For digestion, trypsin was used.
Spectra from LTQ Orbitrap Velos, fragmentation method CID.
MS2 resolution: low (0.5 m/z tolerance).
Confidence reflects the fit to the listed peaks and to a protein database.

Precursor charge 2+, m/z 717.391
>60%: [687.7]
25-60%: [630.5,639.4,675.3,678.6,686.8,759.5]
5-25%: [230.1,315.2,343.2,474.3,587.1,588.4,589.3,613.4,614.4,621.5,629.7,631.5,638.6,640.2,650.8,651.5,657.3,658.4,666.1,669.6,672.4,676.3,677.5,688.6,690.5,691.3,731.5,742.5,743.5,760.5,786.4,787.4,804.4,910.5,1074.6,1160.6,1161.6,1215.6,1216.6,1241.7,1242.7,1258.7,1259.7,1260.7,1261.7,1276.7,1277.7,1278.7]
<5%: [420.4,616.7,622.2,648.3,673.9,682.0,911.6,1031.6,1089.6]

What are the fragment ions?
y7 at 675.3 | b3 at 630.5 | b4 at 759.5 | y8 at 804.4 | y7 isotope at 676.3 | b4-NH3 at 742.5 | b10 at 1259.7 | b1 at 343.2 | y8-H2O at 786.4 | b9++ at 587.1 | y7-H2O at 657.3 | b4 isotope at 760.5 | b2 at 474.3 | y10-NH3 at 1074.6 | b3 isotope at 631.5 | b3-NH3 at 613.4 | a4 at 731.5 | a1 at 315.2 | b4-NH3 isotope at 743.5 | b10-NH3 at 1242.7 | b6-NH3 at 910.5 | b10-H2O at 1241.7

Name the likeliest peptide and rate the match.
(tmt)-IMREPASGTSR - 99%

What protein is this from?
PABP (PECAL_4P09310, A0A8J2WZE2), residues 394 to 404; number of other genes with the same peptide: 1.

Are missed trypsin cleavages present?
Missed after R3; count 1.

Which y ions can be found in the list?
y7 and y8.

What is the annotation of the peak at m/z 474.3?
The peak at m/z 474.3 is b2: the first 2 residues (IM), charge 1+.